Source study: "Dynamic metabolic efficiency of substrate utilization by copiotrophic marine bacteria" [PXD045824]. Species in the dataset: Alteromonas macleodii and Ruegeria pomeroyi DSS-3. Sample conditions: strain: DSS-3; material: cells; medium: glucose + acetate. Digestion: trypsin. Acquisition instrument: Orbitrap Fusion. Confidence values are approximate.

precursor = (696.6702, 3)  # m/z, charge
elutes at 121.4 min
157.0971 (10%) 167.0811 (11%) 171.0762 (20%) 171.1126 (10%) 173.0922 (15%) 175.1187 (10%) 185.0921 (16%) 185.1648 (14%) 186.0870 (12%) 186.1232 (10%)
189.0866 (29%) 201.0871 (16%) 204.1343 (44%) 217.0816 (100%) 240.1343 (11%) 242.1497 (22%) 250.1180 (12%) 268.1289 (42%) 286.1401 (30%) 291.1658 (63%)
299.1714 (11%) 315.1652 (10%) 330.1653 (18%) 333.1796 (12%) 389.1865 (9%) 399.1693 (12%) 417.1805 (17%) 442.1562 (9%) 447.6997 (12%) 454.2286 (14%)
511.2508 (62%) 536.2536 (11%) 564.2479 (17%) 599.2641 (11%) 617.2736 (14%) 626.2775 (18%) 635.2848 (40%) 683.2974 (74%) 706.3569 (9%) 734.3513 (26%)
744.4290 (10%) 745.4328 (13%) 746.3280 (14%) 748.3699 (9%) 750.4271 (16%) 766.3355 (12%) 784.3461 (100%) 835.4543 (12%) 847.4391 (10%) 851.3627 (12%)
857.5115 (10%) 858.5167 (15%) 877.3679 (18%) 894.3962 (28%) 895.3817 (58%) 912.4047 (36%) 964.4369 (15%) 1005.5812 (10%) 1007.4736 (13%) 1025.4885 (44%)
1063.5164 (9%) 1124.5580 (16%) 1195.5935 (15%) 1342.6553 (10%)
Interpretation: TDIPSTMFAVLQTGDGYSGK
Chance of being right: 0.99
Other possibilities: nothing close
Modifications: none
Molecular formula: C91H142N22O32S
Theoretical neutral mass: 2086.9881 Da
Mass error: +0.3 ppm
Intensity explained: 72%
Organism: Ruegeria pomeroyi
Neutral mass: 2086.989 Da
Interpreted peaks:
  204.1343 y2
  291.1658 y3
  454.2286 y4
  511.2508 y5
  626.2775 y6
  683.2974 y7
  784.3461 y8
  912.4047 y9
  1025.4885 y10
  1124.5580 y11
  1195.5935 y12
  1342.6553 y13
  217.0816 b2
  330.1653 b3
  964.4369 b9
  1063.5164 b10
  186.1232 y2-H2O
  766.3355 y8-H2O
  894.3962 y9-H2O
  895.3817 y9-NH3
  447.6997 y9-H2O^2+
  1007.4736 y10-H2O
  189.0866 a2
  157.0971 PS-CO internal
  167.0811 PS-H2O internal
  171.1126 AV internal
  185.0921 PS internal
  242.1497 LQ internal
  268.1289 PST-H2O internal
  286.1401 PST internal
  417.1805 PSTM internal
  564.2479 PSTMF internal
  635.2848 PSTMFA internal